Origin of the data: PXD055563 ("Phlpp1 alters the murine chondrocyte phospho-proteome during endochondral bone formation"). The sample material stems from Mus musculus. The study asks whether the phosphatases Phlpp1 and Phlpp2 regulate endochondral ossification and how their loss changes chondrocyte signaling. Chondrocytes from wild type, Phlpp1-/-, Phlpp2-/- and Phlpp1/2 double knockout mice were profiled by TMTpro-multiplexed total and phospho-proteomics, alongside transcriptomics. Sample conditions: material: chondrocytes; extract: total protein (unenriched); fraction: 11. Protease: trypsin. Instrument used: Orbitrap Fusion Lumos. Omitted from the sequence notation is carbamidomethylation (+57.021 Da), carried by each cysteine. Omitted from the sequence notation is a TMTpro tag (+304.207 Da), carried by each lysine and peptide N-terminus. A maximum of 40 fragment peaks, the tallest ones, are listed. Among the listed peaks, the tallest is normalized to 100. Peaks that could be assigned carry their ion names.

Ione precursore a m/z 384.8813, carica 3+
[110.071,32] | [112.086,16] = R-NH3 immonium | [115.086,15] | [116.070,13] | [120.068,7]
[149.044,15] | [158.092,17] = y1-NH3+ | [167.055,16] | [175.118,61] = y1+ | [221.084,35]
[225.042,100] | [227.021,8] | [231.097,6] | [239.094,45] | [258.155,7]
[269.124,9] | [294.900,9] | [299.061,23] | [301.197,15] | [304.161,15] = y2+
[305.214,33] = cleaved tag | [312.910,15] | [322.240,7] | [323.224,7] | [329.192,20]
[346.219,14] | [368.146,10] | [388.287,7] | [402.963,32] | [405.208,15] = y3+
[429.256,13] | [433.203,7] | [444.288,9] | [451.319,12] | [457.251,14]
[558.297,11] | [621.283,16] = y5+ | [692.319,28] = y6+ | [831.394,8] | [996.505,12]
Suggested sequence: RASETER
Posterior probability: 0.99
Share of listed intensity explained: 27%
Bond coverage: 5 of 6
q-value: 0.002
Species: Mus musculus
Precursor neutral mass: 1151.622 Da